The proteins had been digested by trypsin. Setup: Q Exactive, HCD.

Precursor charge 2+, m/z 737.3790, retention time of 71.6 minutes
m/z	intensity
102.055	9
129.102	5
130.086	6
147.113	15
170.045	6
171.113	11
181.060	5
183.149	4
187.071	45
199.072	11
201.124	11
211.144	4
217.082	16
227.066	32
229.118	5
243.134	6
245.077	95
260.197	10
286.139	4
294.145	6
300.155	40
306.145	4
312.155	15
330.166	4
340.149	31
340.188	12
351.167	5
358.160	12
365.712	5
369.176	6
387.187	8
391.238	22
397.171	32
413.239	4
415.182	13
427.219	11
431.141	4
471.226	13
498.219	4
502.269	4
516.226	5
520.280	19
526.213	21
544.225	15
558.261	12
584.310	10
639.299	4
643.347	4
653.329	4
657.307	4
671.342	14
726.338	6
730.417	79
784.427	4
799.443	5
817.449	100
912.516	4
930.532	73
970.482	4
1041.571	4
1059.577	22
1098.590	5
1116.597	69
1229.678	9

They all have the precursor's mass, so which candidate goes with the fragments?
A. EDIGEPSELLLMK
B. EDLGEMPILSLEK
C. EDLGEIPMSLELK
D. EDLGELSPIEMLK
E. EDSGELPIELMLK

EDLGELSPIEMLK, candidate D. Count the b and y ions that match: 10 for A, 9 for B, 12 for C, 16 for D and 5 for E.

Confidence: 99%
Fragment ions:
a1: 102.06
y1-H2O: 129.10
y1-NH3: 130.09
y1: 147.11
int. LG: 171.11
int. PI-CO: 183.15
int. GE: 187.07
int. LS: 201.12
int. PI: 211.14
a2: 217.08
b2-H2O: 227.07
int. DL: 229.12
int. EL: 243.13
b2: 245.08
y2: 260.20
int. DLG: 286.14
int. LGE: 300.16
a3: 330.17
b3-H2O: 340.15
int. PIE: 340.19
b3: 358.16
y6++: 365.71
a4: 387.19
y3: 391.24
b4-H2O: 397.17
int. LGEL: 413.24
b4: 415.18
int. ELSP: 427.22
int. PIEM: 471.23
y4-H2O: 502.27
a5: 516.23
y4: 520.28
b5-H2O: 526.21
b5: 544.23
int. PIEML: 584.31
b6-H2O: 639.30
b6: 657.31
y6: 730.42
y7-H2O: 799.44
y7: 817.45
y8-H2O: 912.52
y8: 930.53
y9-H2O: 1041.57
y9: 1059.58
y10-H2O: 1098.59
y10: 1116.60
y11: 1229.68